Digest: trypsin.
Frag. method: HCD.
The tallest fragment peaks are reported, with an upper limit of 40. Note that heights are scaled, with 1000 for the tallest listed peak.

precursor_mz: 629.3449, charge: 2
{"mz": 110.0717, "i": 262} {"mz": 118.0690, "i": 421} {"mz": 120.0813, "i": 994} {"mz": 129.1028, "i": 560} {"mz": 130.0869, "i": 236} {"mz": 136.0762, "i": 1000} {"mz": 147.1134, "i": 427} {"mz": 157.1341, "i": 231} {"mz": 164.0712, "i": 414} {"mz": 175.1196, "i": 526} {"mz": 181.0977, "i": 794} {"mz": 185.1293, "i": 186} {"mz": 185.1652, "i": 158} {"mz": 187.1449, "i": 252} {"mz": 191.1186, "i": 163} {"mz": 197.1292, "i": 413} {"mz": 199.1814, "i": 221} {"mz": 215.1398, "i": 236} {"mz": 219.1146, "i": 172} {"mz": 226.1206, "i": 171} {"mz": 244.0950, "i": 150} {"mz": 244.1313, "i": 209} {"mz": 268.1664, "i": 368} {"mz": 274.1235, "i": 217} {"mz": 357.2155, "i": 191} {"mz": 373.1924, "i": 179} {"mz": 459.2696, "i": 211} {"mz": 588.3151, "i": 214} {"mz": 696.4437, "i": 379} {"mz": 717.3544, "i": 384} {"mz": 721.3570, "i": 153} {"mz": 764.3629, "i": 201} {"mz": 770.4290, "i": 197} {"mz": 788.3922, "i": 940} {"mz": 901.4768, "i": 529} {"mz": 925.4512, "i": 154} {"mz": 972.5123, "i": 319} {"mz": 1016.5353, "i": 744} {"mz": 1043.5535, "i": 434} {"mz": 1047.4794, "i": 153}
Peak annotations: {"175.12": "y1 +R", "459.27": "y5", "588.32": "y6 +E", "717.35": "y7 +E", "788.39": "y8 +A", "901.48": "y9 +L", "972.51": "y10 +A", "1043.55": "y11 +A", "215.14": "b2 +LT", "357.22": "b4 +AA", "197.13": "b2-H2O", "268.17": "b3-H2O", "187.14": "a2", "226.12": "internal TAA-H2O", "244.13": "internal TAA"}
Likeliest peptide: LTAALAEEGAGVR, confident
Mods: none
Theoretical neutral mass: 1256.6725 Da
Explained intensity: 38%
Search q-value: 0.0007
From protein: Glycosyltransferase (CFC21_009592, A0A9R1ITU9)
Location: 93-105
Species: Triticum aestivum
Neutral mass: 1256.675 Da
Order not fixed by the main ion series: L1-T2, G9-V12